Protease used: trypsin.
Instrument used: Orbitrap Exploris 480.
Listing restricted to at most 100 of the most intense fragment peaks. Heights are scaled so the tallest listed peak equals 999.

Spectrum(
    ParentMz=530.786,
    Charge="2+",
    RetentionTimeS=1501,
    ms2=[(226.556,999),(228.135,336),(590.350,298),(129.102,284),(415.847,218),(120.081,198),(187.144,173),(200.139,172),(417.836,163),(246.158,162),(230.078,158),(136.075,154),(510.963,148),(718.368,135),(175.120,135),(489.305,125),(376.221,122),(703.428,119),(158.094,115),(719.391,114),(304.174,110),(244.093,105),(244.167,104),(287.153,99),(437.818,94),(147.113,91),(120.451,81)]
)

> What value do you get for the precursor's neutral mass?
Taking the proton mass 1.00728 off the m/z and then multiplying by 2 gives 1059.557 Da.

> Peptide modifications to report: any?
Negative.

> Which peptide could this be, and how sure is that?
GGDQLTLTQK
Match confidence: 99%

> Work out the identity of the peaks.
{"147.113": "y1+", "376.221": "y3+", "489.305": "y4+", "590.350": "y5+", "703.428": "y6+", "230.078": "b3+", "129.102": "y1-H2O+"}

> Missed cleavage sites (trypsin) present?
No site was missed.